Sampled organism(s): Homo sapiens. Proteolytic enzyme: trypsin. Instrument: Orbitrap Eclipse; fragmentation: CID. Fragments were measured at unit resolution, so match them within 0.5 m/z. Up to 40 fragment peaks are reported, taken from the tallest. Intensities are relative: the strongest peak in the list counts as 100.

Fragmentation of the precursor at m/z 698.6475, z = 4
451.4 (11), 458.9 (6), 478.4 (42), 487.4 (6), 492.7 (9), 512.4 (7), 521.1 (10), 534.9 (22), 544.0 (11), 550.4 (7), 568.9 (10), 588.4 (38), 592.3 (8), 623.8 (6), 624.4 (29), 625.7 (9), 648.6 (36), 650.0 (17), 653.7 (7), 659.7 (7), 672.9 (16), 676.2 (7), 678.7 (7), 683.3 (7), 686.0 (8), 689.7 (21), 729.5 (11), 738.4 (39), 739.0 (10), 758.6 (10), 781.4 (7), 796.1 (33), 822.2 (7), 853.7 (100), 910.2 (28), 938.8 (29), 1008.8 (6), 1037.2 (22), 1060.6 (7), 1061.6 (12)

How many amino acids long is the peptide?
21 residues in total.

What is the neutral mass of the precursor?
Taking the proton mass 1.00728 off the m/z and then multiplying by 4 gives 2790.561 Da.

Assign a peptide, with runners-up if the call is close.
[+304.2071]-IGIIGGTGLDDPEILEGRTEK[+304.2071] [almost certain]

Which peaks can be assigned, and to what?
y12^2 853.7
y10^2 738.4
b3 588.4
y11^2 796.1
y14^2 938.8
y13^2 910.2
y17-18^2 1037.2
b11-18^2 650.0
b9^2 544.0
y10-18^2 or y18-18^3 729.5
y1 451.4
b5 758.6
y7^2 568.9
y8^2 625.7
y10^3 492.7
y6^2 512.4

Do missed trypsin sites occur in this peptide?
It contains 1, located after R18.

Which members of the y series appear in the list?
y1, y6, y7, y8, y10, y11, y12, y13 and y14.

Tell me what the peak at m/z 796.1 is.
m/z 796.1 is labelled y11^2, which refers to the last 11 residues (DPEILEGRTEK), charge 2+.

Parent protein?
S-methyl-5'-thioadenosine phosphorylase (MTAP, Q13126), residues 12 to 32.